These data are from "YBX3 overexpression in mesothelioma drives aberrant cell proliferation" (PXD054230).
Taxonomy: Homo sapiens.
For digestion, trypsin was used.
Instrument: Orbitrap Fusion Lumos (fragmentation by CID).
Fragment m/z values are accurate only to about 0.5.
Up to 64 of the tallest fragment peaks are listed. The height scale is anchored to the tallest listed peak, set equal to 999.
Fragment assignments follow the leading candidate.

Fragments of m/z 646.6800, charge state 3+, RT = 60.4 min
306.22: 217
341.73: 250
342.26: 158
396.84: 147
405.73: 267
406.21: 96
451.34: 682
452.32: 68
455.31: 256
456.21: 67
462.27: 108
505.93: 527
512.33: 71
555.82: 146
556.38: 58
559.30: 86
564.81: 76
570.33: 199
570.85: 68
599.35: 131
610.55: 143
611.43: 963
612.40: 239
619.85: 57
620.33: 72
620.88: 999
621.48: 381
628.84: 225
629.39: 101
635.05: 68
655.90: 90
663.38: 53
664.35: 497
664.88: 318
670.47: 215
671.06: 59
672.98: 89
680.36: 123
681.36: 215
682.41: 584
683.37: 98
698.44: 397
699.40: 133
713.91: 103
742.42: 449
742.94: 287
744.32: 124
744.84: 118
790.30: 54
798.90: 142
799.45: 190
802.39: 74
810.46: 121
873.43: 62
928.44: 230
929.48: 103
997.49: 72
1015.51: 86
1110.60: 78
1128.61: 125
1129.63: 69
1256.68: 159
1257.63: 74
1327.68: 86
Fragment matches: 451.34: y1 | 611.43: y2 | 306.22: y2^2 | 682.41: y3 | 341.73: y3^2 | 810.46: y4 | 405.73: y4^2 | 462.27: y5^2 | 505.93: y6^2 | 570.33: y7^2 | 620.88: y8^2 | 670.47: y9^2 | 713.91: y10^2 | 742.42: y11^2 | 798.90: y12^2 | 342.26: b3 | 455.31: b4 | 512.33: b5 | 599.35: b6 | 698.44: b7 | 799.45: b8 | 928.44: b9 | 1015.51: b10 | 1128.61: b11 | 564.81: b11^2 | 1256.68: b12 | 628.84: b12^2 | 1327.68: b13 | 664.35: b13^2 | 744.32: b14^2 | 680.36: b7-H2O | 681.36: b7-NH3 | 997.49: b10-H2O | 1110.60: b11-H2O | 555.82: b11-H2O^2 | 619.85: b12-H2O^2 | 452.32: y1 iso1 | 456.21: b4 iso1 | 612.40: y2 iso1 | 683.37: y3 iso1 | 699.40: b7 iso1 | 929.48: b9 iso1 | 1129.63: b11 iso1 | 1257.63: b12 iso1
Best match: VNQIGSVTESLQAC[Carbamidomethyl]K[TMTpro] (60%); alternatively VNQIGSVTESIQAC[Carbamidomethyl]K[TMTpro] (35%)
The sequence fits with Ile and with Leu.